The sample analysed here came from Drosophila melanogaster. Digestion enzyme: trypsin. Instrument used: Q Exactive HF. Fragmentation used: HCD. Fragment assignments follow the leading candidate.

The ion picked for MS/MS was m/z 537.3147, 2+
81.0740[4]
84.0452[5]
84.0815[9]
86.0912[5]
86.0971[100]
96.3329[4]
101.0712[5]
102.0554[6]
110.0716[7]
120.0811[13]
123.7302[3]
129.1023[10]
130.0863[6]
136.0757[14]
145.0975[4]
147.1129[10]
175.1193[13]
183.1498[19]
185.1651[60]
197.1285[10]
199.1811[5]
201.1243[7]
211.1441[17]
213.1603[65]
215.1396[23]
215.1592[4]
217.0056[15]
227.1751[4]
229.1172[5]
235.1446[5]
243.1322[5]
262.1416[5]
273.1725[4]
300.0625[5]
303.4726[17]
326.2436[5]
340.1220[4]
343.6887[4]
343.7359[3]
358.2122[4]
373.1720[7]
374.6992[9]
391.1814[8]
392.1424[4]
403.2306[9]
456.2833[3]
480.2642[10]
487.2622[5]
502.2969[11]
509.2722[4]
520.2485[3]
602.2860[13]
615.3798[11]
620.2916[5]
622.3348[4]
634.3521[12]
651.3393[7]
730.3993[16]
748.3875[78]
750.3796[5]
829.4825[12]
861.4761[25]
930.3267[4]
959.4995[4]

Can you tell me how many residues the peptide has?
Its length is 9 residues.

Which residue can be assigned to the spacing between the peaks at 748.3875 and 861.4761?
Gap of 113.0886 observed, consistent with residue mass 113.0841 for leucine or isoleucine (L/I).

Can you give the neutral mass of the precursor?
Evaluating 2 × (m/z − 1.00728) gives 1072.615 Da.

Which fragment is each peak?
  86.10 Imm-L/I
  748.39 y6
  213.16 b2
  185.17 a2
  861.48 y7
  183.15 int. LP-CO
  211.14 int. LP
  120.08 Imm-F
  602.29 int. PIFED
  147.11 y1
  129.10 y1-H2O
  84.08 Imm-K-NH3
  374.70 y6^2
  391.18 y3
  651.34 y5
  373.17 y3-H2O
  102.06 Imm-E
  130.09 y1-NH3
  262.14 y2
  199.18 int. LL-CO
  84.05 Imm-E-H2O
  326.24 b3
  358.21 int. PIF
  227.18 int. LL
  520.25 y4-H2O

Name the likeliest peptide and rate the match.
  VLLPIFEDK (99%)
Looks chimeric with: EIVDLVLDR/2 at m/z 536.30, with y1 175.12, b2 243.13, y3 403.23, y4 502.30, y5 615.38, y7 829.48